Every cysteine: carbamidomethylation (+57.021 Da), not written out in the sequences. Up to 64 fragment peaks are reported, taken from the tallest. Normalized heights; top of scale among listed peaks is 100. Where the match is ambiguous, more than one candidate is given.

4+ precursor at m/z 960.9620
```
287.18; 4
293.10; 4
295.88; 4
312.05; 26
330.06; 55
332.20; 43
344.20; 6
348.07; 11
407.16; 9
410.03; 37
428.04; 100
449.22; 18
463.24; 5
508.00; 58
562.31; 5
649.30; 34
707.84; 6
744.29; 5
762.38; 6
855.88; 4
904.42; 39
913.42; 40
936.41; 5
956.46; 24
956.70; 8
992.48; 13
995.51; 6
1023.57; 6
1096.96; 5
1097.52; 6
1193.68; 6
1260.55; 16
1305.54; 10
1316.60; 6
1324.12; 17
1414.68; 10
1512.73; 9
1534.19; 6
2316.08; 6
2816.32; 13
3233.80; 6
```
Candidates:
1. AFIMVLDSFGIGATEDADRFGDVGADTLGHIAEACAK - fairly high, 90%
Modifications: only the fixed ones
Elemental formula: C167H258N44O56S2
Theoretical neutral mass: 3839.8135 Da
Mass error: +1.4 ppm
Share of listed intensity explained: 26%
Backbone bonds with an ion: 9 of 36
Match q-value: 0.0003
Fragment ions:
b3	332.20
int IMV	344.20
int DSFG	407.16
y4	449.22
b4	463.24
b5	562.31
y6	649.30
y7	762.38
y9	956.46
precursor-NH3 4+	956.70
y26 2+	1324.12
y15	1512.73

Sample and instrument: Runs appear to be phosphoproteomic analyses (HAMMOC phosphopeptide enrichment) of Klebsiella pneumoniae and a magA-related sample. Protease used: trypsin.